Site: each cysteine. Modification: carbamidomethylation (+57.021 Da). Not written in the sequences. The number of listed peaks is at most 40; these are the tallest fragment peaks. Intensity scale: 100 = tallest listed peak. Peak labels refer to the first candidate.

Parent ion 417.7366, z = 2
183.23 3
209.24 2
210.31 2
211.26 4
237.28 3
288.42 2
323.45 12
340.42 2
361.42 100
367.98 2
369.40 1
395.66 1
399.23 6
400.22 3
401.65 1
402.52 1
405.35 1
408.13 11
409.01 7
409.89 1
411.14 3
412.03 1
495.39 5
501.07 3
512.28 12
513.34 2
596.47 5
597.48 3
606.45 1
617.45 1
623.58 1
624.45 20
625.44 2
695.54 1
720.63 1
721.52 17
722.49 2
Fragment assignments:
  183.23 a2
  211.26 b2
  323.45 y3
  340.42 b3
  361.42 y7++
  495.39 y5
  512.28 b5
  513.34 b5 isotope
  624.45 y6
  625.44 b6
  721.52 y7
  722.49 y7 isotope
Peptide: LPEGDLGK[Label:13C(6)], probability 99%
Chemical formula: C30[13C]6H61N9O13; Explained intensity: 73%; Bond coverage: 5 of 7; Precursor neutral mass: 833.459 Da; Order not shown by the fragments: G4-D5, G7-K8

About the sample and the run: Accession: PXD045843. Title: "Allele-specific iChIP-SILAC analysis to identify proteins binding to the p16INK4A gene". The sample was sourced from Homo sapiens. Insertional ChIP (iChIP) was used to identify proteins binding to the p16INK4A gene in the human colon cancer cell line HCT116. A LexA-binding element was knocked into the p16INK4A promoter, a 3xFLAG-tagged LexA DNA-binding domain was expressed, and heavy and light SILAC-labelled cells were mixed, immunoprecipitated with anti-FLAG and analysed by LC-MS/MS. Recorded for this sample: strain: HCT116; material: cells; treatment: anti-FLAG immunoprecipitation (iChIP of p16INK4A locus). Protease used: trypsin. Setup: LTQ Orbitrap Velos, CID. Fragment masses are of low resolution, good to about 0.5 m/z.